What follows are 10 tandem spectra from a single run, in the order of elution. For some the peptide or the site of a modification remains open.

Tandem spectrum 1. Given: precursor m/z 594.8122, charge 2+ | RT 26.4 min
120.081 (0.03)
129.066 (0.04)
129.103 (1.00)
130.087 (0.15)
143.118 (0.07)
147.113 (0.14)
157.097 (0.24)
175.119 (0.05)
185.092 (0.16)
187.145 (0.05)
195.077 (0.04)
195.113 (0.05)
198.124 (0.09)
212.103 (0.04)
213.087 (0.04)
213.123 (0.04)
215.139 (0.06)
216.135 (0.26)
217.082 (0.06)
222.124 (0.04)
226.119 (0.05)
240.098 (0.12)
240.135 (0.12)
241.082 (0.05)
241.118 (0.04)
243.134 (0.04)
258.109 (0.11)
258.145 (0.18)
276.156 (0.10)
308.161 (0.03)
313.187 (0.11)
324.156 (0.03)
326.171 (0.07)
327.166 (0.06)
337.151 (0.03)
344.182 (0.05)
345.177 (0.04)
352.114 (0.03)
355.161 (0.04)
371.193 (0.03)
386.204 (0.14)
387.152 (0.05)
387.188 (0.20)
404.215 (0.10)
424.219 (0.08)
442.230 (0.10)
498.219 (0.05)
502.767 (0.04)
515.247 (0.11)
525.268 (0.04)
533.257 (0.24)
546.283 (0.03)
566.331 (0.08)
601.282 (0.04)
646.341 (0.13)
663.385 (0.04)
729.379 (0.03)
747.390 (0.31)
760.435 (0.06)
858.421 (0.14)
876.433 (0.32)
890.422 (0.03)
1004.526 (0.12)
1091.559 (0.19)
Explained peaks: -
Proposed peptide: not identified
Measured neutral mass: 1187.610 Da

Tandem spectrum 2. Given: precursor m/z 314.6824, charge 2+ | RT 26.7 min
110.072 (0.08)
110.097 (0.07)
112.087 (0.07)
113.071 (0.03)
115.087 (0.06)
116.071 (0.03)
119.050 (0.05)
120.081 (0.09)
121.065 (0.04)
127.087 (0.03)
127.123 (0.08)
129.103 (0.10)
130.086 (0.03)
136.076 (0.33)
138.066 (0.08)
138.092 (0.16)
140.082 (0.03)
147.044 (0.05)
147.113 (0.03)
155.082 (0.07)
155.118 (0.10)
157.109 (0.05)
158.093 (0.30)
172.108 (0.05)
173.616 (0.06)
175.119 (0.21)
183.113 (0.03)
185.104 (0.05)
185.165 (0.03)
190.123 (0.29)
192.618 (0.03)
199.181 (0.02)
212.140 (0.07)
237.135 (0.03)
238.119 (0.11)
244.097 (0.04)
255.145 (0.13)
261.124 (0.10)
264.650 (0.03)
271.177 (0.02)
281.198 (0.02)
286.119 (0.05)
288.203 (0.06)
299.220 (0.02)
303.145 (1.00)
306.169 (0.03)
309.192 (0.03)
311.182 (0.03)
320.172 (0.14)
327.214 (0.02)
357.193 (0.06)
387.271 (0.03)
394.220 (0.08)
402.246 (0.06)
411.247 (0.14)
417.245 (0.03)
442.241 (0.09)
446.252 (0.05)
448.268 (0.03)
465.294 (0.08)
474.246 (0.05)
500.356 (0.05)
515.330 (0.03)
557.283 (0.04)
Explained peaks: -
Proposed peptide: no reliable match
Measured neutral mass: 627.350 Da

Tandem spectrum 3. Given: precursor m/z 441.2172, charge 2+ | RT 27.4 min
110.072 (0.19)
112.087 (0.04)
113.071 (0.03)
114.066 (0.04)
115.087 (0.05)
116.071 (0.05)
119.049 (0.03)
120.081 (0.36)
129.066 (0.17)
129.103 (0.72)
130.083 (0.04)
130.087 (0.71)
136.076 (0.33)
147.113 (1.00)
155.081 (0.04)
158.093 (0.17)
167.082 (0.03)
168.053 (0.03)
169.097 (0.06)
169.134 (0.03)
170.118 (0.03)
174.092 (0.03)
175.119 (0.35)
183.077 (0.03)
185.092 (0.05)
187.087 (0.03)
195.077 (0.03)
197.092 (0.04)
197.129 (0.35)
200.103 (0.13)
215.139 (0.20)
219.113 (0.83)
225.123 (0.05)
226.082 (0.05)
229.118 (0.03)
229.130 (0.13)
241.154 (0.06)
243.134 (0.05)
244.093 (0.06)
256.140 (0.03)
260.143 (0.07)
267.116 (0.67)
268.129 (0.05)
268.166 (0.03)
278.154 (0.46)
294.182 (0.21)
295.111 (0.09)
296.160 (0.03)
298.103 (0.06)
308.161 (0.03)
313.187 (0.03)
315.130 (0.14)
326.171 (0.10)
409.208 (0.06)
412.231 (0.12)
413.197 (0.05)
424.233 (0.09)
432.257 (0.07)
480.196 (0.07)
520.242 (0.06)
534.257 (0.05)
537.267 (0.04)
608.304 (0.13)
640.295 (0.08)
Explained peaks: -
Proposed peptide: no confident match
Measured neutral mass: 880.420 Da

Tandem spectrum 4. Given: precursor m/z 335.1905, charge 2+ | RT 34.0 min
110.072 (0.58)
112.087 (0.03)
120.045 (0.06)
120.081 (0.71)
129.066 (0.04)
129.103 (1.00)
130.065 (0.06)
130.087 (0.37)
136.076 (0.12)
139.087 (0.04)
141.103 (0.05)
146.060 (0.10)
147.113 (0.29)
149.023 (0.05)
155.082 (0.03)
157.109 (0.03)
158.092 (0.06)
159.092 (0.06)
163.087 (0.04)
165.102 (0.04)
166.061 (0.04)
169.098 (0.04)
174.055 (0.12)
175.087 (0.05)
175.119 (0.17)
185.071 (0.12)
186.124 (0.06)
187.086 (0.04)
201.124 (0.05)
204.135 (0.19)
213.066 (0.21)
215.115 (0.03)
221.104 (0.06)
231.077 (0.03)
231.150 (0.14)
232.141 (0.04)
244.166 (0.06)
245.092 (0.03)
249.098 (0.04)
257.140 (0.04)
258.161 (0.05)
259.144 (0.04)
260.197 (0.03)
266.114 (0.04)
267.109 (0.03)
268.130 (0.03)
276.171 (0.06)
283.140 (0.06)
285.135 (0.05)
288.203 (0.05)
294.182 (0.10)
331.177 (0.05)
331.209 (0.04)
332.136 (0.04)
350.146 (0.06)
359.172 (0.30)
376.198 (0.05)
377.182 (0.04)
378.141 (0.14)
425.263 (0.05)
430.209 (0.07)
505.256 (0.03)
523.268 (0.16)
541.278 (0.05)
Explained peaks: -
Proposed peptide: no confident match
Measured neutral mass: 668.366 Da

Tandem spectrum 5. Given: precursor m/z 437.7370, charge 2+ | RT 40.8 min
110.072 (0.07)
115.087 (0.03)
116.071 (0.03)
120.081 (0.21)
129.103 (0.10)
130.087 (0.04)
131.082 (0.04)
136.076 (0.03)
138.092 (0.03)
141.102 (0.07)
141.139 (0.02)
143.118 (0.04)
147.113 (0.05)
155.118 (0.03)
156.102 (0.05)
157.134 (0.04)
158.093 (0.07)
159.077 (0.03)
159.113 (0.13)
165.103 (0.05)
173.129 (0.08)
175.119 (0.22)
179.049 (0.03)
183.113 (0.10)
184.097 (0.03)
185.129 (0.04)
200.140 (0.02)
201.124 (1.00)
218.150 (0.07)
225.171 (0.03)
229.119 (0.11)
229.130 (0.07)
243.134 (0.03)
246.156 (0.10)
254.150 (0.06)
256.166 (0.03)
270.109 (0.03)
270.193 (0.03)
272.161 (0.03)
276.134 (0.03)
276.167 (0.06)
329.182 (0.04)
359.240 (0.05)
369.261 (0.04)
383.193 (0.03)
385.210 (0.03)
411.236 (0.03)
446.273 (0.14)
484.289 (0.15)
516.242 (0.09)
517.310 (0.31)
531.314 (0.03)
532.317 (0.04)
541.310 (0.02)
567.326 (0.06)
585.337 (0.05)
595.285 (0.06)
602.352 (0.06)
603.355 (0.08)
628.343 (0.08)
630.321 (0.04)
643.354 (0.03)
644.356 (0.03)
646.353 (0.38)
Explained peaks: y1+ (175.119), y2+ (246.156), y3+ (359.240), y4+ (446.273), y5+ (517.310), y6+ (646.353), b2+ (229.119), y1-NH3+ (158.093), y2-NH3+ (229.130), y6-H2O+ (628.343), a2+ (201.124), int. AS-CO (131.082), int. IA-CO (157.134), int. AS (159.077), int. IA (185.129), int. LE (243.134), int. ASI-H2O (254.150), int. ASI (272.161)
Proposed peptide: DLEASIAR (good)
Measured neutral mass: 873.459 Da | Order not shown by the fragments: D1-L2

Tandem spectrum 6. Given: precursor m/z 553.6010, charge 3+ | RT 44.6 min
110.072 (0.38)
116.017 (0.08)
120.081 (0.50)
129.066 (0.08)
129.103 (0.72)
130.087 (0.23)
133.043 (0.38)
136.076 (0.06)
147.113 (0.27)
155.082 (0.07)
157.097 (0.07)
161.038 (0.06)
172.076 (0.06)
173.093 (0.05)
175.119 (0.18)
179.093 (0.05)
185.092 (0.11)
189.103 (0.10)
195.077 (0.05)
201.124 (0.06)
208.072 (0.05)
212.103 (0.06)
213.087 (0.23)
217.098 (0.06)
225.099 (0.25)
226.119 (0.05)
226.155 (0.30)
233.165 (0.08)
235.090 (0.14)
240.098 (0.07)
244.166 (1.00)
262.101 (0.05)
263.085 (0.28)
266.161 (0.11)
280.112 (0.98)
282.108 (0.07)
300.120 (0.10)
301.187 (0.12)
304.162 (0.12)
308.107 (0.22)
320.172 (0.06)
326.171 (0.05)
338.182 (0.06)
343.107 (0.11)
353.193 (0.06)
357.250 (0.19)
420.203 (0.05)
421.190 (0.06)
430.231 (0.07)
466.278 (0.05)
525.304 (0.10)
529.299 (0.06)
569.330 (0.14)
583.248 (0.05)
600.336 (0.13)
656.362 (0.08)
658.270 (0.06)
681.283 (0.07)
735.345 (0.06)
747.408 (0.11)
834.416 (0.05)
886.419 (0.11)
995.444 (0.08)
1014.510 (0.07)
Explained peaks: -
Proposed peptide: no peptide assigned
Measured neutral mass: 1657.781 Da

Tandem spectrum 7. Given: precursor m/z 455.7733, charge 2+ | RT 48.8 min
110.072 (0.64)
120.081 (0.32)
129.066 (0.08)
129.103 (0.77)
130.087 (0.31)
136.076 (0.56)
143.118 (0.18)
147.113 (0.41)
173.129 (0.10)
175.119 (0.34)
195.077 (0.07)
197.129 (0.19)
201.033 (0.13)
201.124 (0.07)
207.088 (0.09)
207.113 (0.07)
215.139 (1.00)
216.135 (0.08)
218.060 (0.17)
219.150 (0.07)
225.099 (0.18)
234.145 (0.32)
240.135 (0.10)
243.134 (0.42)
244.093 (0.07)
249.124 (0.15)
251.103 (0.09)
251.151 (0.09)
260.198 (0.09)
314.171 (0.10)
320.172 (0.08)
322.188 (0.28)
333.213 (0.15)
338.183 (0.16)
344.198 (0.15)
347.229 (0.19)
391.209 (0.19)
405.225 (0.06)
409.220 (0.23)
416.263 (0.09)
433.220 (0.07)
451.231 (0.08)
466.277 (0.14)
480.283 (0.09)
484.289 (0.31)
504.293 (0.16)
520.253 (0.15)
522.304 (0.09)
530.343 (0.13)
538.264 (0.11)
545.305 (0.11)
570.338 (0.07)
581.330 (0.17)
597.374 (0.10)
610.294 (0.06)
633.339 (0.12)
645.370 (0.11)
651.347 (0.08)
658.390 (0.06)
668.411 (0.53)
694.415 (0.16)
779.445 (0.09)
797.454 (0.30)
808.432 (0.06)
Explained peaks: y1+ (147.113), y2+ (234.145), y4+ (484.289), y5+ (597.374), y6+ (668.411), b2+ (243.134), b3+ (314.171), y1-H2O+ (129.103), y1-NH3+ (130.087), y2-H2O+ (216.135), y4-H2O+ (466.277), a2+ (215.139), int. LHS-H2O (320.172), int. LHS (338.183), Imm-H (110.072)
Proposed peptide: ELALLHSK (tentative); or LEALLHSK (speculative)
The order of two neighbouring residues is in doubt.
Measured neutral mass: 909.532 Da

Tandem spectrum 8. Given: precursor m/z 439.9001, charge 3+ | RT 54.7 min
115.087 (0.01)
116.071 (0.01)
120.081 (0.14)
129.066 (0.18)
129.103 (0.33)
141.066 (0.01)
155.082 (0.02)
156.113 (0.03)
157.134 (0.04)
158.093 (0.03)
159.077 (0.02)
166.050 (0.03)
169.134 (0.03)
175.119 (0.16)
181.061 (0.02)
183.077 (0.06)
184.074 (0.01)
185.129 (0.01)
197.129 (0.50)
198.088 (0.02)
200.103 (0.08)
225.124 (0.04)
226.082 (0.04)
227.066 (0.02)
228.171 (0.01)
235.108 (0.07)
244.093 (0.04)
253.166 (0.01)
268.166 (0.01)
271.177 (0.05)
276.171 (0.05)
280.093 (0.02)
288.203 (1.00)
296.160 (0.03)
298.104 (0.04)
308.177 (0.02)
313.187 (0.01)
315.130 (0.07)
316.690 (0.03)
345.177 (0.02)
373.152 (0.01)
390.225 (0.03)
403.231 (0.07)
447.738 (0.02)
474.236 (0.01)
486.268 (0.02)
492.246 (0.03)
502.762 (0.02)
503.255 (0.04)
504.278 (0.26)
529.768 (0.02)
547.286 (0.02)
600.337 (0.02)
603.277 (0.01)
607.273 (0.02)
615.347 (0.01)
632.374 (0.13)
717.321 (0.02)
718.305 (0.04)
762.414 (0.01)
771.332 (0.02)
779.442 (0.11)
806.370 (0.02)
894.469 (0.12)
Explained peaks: -
Proposed peptide: no reliable match
Measured neutral mass: 1316.678 Da

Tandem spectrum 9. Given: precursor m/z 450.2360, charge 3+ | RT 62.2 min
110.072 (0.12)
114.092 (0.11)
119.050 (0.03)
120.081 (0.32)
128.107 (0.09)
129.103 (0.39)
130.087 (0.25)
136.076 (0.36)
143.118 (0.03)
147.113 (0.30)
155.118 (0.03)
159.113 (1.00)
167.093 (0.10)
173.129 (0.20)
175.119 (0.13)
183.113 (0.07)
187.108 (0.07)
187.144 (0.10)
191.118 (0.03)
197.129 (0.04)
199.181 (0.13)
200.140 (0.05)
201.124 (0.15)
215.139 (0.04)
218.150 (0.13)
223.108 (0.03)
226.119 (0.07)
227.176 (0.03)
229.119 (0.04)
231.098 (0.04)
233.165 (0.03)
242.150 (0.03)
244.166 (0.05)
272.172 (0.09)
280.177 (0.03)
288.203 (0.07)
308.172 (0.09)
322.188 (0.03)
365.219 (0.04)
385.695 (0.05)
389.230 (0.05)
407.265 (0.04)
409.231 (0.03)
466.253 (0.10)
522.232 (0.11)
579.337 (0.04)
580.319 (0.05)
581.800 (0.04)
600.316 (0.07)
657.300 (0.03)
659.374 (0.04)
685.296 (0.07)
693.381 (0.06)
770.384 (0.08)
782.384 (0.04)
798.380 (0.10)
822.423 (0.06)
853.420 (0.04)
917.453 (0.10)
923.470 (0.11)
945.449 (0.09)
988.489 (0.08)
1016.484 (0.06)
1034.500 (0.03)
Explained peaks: y1+ (147.113), y2+ (218.150), y3+ (365.219), y3++ (183.113), y9++ (581.800), b2+ (187.108), y1-H2O+ (129.103), y1-NH3+ (130.087), y2-H2O+ (200.140), y2-NH3+ (201.124), a2+ (159.113), int. YSDR (522.232), Imm-F (120.081), Imm-Y (136.076)
Proposed peptide: SVYSDRYIFAK (tentative)
Measured neutral mass: 1347.686 Da
Probably mixed in: VTLITENLGHPR/3 at m/z 450.59, with y1+ (175.119), y2+ (272.172), y3+ (409.231), y4+ (466.253), y5+ (579.337), y6+ (693.381), y7+ (822.423), y8+ (923.470)

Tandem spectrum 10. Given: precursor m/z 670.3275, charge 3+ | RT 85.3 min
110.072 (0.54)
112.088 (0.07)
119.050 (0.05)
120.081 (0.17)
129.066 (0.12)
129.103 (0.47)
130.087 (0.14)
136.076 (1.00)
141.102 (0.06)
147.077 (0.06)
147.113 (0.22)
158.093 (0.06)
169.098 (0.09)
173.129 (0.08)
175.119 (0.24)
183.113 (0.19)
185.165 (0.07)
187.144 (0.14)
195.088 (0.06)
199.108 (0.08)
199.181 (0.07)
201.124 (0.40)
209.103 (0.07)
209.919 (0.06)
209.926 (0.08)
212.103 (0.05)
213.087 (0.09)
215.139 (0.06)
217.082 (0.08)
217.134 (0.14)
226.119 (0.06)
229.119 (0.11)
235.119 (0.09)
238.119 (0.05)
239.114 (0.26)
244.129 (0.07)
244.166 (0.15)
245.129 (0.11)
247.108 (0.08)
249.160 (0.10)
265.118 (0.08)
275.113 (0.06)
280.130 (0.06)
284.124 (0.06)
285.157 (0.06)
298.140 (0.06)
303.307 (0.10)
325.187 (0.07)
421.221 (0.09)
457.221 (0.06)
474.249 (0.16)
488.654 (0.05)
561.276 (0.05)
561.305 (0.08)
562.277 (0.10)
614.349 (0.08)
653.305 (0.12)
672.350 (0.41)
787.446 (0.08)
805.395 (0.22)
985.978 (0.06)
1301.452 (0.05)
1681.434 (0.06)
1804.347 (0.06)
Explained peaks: -
Proposed peptide: not identified
Measured neutral mass: 2007.961 Da

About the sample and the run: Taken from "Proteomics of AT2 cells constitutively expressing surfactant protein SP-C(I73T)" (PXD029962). Organism: Mus musculus. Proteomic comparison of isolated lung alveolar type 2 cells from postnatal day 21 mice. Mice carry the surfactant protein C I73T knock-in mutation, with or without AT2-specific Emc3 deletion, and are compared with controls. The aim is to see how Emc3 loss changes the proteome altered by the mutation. Sample details: strain: C57BL/6J; material: isolated lung alveolar type 2 cells; genotype: Sftpc I73T knock-in (I73T/CreERT). Proteolytic enzyme: trypsin. Fragmentation: HCD; instrument: Q Exactive HF.